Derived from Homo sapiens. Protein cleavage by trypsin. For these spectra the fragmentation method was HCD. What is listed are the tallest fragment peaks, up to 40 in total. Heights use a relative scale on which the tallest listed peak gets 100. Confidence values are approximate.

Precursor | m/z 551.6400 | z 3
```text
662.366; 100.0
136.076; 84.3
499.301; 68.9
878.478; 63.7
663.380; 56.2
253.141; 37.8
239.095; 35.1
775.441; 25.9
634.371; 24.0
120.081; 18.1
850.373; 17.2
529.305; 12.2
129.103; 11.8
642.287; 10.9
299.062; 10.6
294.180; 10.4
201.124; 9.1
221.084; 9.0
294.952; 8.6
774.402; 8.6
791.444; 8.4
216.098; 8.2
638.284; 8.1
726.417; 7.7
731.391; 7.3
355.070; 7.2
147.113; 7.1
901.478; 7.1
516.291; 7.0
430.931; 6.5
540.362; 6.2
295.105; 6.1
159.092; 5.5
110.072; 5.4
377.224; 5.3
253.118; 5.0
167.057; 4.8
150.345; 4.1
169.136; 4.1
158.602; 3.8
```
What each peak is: 147.113 y1, 294.180 y2, 663.380 y6, 791.444 y7, 878.478 y8, 499.301 b4, 662.366 b5, 775.441 b6, 129.103 y1-18, 634.371 a5, 201.124 LS internal, 216.098 SQ internal, 120.081 Imm-F, 136.076 Imm-Y
Possible identities:
* RTLQYLSQGNVVFK (very likely)
Modifications: none; Calculated mass: 1651.9046 Da; Error: -3.9 ppm; Cleavages seen: 7 of 13; Protein match: Small ribosomal subunit protein mS25 (MRPS25, P82663); Residues: 11-24; Species: Homo sapiens; Precursor neutral mass: 1651.898 Da; Order not shown by the fragments: R1-Q4, G9-V12